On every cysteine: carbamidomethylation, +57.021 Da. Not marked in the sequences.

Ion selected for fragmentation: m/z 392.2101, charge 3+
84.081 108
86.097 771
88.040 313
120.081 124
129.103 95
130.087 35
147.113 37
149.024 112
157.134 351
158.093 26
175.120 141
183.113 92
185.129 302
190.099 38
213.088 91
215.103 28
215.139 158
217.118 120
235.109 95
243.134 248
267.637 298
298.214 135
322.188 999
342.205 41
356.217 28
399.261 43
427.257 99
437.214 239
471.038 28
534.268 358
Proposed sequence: ALLEVDPDFR - confident
Modified residues: none
Mass error: +4.7 ppm
Matched intensity: 86%
Bond coverage: 7 of 9
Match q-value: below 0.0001
Protein: Small ribosomal subunit protein uS9 (rpsI, Q8DW97)
Protein positions: 86-95
Organism: Streptococcus mutans
Observed mass: 1173.608 Da
Order not shown by the fragments: A1-L2, V5-D6
Assigned peaks: 86.097 [imm. L/I], 88.040 [imm. D], 120.081 [imm. F], 157.134 [a2], 158.093 [y1-NH3], 175.120 [y1], 185.129 [b2], 213.088 [internal DP], 215.103 [internal VD], 215.139 [internal LE-CO], 243.134 [internal LE], 267.637 [y4(2+)], 298.214 [b3], 322.188 [y2], 342.205 [internal LEV], 356.217 [internal LLE], 399.261 [a4], 427.257 [b4], 437.214 [y3], 534.268 [y4]

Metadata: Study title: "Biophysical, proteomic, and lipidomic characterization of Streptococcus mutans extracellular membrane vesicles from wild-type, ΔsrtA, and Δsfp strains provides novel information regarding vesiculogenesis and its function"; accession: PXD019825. Species of origin: Streptococcus mutans serotype C. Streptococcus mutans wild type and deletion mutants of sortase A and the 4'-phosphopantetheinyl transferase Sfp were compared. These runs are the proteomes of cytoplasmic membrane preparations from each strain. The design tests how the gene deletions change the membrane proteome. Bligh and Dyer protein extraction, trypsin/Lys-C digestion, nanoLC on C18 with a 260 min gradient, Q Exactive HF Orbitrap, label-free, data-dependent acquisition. Recorded for this sample: material: cytoplasmic membrane; medium: Terleckyj defined medium; genotype: srtA deletion. Digestion enzyme: trypsin. Acquired on Q Exactive HF.